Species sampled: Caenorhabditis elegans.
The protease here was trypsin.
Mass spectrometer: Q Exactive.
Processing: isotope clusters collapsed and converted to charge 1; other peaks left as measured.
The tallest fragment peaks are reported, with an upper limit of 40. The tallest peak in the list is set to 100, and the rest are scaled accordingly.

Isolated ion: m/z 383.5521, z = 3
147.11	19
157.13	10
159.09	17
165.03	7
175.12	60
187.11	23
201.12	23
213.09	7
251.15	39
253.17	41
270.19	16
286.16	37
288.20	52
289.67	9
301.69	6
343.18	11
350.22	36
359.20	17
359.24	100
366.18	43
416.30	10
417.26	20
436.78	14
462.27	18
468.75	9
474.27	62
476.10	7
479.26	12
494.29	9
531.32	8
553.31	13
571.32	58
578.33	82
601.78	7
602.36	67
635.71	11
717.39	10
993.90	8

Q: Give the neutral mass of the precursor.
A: The calculation (m/z − 1.00728) × 3 returns 1147.634 Da.

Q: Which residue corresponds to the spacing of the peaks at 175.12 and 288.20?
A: With a residue mass of 113.08, leucine or isoleucine (L/I) matches the gap of 113.08.

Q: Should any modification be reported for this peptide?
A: Nope.

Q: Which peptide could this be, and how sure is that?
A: VIHLDPDALR - confident

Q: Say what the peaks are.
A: y1 = 175.12, internal-DP = 213.09, internal-IH = 251.15, y2-H2O = 270.19, y5++ = 286.16, y2 = 288.20, b5++ = 289.67, b3 = 350.22, y3 = 359.24, internal-HLD = 366.18, y8++ = 468.75, y4 = 474.27, internal-IHLD = 479.26, y5 = 571.32, b5 = 578.33